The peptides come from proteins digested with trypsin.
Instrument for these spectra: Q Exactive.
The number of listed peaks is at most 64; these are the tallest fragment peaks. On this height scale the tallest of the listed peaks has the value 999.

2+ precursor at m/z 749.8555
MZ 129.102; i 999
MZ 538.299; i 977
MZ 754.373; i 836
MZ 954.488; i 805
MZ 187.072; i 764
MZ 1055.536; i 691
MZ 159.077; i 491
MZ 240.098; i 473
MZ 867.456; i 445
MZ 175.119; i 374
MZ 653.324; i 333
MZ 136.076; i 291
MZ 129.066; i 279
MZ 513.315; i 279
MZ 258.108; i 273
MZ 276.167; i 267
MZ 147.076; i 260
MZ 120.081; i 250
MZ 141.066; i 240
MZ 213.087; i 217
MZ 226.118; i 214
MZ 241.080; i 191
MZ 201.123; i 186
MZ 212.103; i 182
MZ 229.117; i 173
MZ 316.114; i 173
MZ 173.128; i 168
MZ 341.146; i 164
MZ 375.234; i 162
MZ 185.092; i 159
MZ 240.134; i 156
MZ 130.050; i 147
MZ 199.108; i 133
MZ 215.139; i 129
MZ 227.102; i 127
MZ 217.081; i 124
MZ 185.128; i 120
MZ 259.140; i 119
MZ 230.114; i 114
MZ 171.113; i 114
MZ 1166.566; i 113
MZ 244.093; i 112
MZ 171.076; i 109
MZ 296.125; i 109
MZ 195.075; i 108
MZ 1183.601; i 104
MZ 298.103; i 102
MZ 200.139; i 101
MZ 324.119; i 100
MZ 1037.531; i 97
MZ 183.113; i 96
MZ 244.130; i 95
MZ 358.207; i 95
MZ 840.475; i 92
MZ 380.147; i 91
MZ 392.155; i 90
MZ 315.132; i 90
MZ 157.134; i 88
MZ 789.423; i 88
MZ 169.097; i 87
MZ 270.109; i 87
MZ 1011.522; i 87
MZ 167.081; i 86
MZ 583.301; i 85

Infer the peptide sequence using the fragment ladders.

Taking the precursor at m/z 749.8555 with its charge of 2+, we get a neutral mass of 1497.696 Da.

y series, read from the C-terminus, beginning at water plus a proton (19.018):
y1 175.119: +156.101 = R
y2 276.167: +101.048 = T
y3 375.234: +99.067 = V
y4 538.299: +163.065 = Y
y5 653.324: +115.025 = D
y6 754.373: +101.049 = T
y7 867.456: +113.083 = L/I
y8 954.488: +87.032 = S
y9 1055.536: +101.048 = T
y10 1183.601: +128.065 = Q
Subtract the last y ion from the whole peptide (MH+): 315.10 = a gap that fits E + W (order open)

From the N-terminus, the b series, with one proton (1.007) as its origin:
b? 187.072: +186.065 = a gap that fits W, or A + D, or E + G (order open)
b? 316.114: +129.042 = E

Putting the steps together: [186.065]EQTSLTDYVTR. This is not a full sequence. L = Leu or Ile.

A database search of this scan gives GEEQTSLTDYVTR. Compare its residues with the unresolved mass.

186.065 = GE (calculated 186.064)
The whole peptide comes to 1497.695 Da, against 1497.696 measured.

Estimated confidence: 99%
Matched peaks: {"136.076": "imm(Y)", "159.077": "a(2)", "173.128": "internal SL-28", "175.119": "y(1)", "183.113": "internal SL-18", "187.072": "b(2)", "201.123": "internal SL", "212.103": "internal QT-18", "215.139": "internal LT", "217.081": "internal TD", "230.114": "internal QT", "240.098": "internal EQ-18", "258.108": "internal EQ", "259.140": "y(2)-17", "276.167": "y(2)", "298.103": "b(3)-18", "316.114": "b(3)", "358.207": "y(3)-17", "375.234": "y(3)", "380.147": "internal TDY", "538.299": "y(4)", "583.301": "y(10)-18^2+", "653.324": "y(5)", "754.373": "y(6)", "867.456": "y(7)", "954.488": "y(8)", "1037.531": "y(9)-18", "1055.536": "y(9)", "1166.566": "y(10)-17", "1183.601": "y(10)"}